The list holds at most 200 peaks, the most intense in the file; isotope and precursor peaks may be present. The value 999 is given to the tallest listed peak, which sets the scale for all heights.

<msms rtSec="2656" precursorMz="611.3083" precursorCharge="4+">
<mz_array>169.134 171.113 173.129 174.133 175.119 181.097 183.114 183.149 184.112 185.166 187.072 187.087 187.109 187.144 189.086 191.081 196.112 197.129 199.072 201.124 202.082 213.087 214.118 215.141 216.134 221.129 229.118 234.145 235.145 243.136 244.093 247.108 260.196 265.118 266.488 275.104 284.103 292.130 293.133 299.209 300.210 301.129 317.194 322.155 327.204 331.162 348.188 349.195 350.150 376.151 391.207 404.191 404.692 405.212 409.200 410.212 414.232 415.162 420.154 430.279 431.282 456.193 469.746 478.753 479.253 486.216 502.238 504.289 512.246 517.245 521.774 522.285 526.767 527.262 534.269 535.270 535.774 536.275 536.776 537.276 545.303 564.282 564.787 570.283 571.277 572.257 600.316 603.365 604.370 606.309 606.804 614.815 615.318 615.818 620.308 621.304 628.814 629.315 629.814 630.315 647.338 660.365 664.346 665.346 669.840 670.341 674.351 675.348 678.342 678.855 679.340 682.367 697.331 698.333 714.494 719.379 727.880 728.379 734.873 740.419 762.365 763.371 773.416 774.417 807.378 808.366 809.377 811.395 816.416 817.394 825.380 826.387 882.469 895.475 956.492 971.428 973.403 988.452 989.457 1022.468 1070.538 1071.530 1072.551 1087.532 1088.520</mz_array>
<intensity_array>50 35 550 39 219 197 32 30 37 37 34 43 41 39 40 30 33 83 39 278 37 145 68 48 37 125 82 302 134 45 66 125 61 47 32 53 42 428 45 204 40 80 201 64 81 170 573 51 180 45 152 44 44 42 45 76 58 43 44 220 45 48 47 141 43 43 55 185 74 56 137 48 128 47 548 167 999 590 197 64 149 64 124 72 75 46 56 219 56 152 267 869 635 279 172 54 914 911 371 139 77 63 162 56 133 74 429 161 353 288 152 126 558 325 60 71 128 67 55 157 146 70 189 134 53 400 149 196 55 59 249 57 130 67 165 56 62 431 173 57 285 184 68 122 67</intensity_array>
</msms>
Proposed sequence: GPVHLVHSENWVVYQYWNSK
Est. probability: 99%
Formula: C115H160N30O30; Error: +5.1 ppm; Backbone bonds with an ion: 15 of 19; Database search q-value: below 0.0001; Protein match: ER membrane protein complex subunit 1 (Emc1, Q8C7X2); Residues: 784-803; Taxon: Mus musculus; Observed mass: 2441.204 Da
Marked peaks: 169.13 (int PV-CO), 196.11 (b4²⁺), 197.13 (int PV), 202.08 (int NS), 216.13 (y2-H2O), 234.15 (y2), 244.09 (int EN), 292.13 (int YQ), 293.13 (int YQ isotope), 301.13 (int NW), 322.16 (int YW-CO), 331.16 (y3-NH3), 348.19 (y3), 349.20 (y3 isotope), 350.15 (int YW), 391.21 (b4), 404.19 (y6-H2O²⁺), 404.69 (y6-H2O²⁺ isotope), 414.23 (b8²⁺), 469.75 (b9-H2O²⁺), 478.75 (b9²⁺), 479.25 (b9²⁺ isotope), 486.22 (y7-NH3²⁺), 504.29 (b5), 517.25 (y4-NH3), 526.77 (b10-H2O²⁺), 527.26 (b10-NH3²⁺), 534.27 (y4), 535.27 (y4 isotope), 535.77 (b10²⁺), 536.28 (b10²⁺ isotope), 536.78 (b10²⁺ 2nd isotope), 537.28 (b10²⁺ 3rd isotope), 603.37 (b6), 604.37 (b6 isotope), 606.80 (precursor-H2O⁴⁺), 620.31 (b11-NH3²⁺), 628.81 (b11²⁺), 629.32 (b11²⁺ isotope), 629.81 (b11²⁺ 2nd isotope), 630.32 (b11²⁺ 3rd isotope), 669.84 (b12-NH3²⁺), 670.34 (b12-NH3²⁺ isotope), 678.34 (b12²⁺), 697.33 (y5), 698.33 (y5 isotope), 719.38 (b13-NH3²⁺), 727.88 (b13²⁺), 728.38 (b13²⁺ isotope), 740.42 (b7), 807.38 (y6-H2O), 808.37 (y12²⁺), 825.38 (y6), 826.39 (y6 isotope), 956.49 (b9), 971.43 (y7-NH3), 988.45 (y7), 989.46 (y7 isotope), 1070.54 (b10), 1087.53 (y8)

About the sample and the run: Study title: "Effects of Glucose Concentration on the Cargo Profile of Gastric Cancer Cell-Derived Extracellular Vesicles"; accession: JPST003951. The sample was prepared from Mus musculus. The study asks how glucose availability shapes the cargo of extracellular vesicles released by gastric cancer cells. GAN-KP mouse gastric cancer cells were cultured in normal glucose, high glucose or long-term high glucose (a model of chronic diabetes), and EVs from the conditioned media were profiled by proteomics and transcriptomics. EVs isolated from conditioned media of GAN-KP cells; proteins analysed by LC-MS/MS on a Q Exactive and searched against SwissProt Mus musculus. Sample conditions: strain: GAN-KP gastric cancer cells; material: extracellular vesicles from conditioned medium. Proteins were digested with trypsin. Recorded on Q Exactive.